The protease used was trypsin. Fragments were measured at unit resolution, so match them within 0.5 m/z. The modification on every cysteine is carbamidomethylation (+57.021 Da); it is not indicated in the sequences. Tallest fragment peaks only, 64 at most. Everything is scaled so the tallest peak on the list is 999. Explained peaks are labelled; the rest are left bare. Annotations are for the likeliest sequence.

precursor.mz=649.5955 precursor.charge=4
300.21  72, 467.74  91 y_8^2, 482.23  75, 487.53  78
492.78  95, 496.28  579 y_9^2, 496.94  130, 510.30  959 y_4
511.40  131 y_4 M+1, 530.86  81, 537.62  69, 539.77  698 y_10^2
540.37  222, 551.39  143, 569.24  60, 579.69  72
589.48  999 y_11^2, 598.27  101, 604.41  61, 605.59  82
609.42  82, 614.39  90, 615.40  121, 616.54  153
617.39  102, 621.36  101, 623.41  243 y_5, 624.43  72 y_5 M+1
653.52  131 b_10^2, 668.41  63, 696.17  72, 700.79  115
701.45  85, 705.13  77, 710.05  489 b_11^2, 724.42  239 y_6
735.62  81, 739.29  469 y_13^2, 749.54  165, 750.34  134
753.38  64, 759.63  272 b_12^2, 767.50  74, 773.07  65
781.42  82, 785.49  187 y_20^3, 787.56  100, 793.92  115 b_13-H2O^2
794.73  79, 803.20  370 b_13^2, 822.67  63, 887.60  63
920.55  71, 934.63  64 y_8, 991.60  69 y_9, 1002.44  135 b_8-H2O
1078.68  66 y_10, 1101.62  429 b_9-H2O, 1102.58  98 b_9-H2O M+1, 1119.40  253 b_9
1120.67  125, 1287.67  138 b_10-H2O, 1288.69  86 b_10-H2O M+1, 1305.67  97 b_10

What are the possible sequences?
ELTERFEDVWIVSGPLTLPHTR - confident, 99%

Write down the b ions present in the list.
b9, b10, b11, b12 and b13.